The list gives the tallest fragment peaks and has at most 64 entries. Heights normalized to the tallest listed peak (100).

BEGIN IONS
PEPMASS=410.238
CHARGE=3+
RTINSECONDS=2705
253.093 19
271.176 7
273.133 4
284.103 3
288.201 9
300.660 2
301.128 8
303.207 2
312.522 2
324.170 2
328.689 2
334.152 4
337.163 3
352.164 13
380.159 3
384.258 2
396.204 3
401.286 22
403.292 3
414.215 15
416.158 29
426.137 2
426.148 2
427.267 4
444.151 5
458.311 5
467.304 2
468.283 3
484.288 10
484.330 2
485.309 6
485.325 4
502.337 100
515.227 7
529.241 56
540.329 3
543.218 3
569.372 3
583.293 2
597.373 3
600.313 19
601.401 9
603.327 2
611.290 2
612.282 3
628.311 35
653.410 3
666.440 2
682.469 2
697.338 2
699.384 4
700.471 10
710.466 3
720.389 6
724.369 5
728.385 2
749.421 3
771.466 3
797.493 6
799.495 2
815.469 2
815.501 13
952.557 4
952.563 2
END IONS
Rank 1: LYHDVVTILR - likely, 65% / LYHDVVTIIR - unlikely, 35%
The I/L forms fit the peaks equally well.
Measured neutral mass: 1227.692 Da
Assigned peaks (top candidate): 288.20 = y2+, 401.29 = y3+, 502.34 = y4+, 601.40 = y5+, 700.47 = y6+, 815.50 = y7+, 952.56 = y8+, 414.22 = b3+, 529.24 = b4+, 628.31 = b5+, 271.18 = y2-NH3+, 384.26 = y3-NH3+, 484.33 = y4-H2O+, 485.31 = y4-NH3+, 682.47 = y6-H2O+, 797.49 = y7-H2O+, 396.20 = b3-H2O+, 600.31 = a5+, 253.09 = int HD, 273.13 = int YH-CO, 301.13 = int YH, 352.16 = int HDV, 416.16 = int YHD, 515.23 = int YHDV

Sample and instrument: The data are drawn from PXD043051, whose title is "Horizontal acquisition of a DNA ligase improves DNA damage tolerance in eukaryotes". The specimen is from Adineta vaga. Experimental condition: material: whole animal soluble protein extract. Enzymatic digestion was performed using trypsin. The mass spectrometer was timsTOF Pro.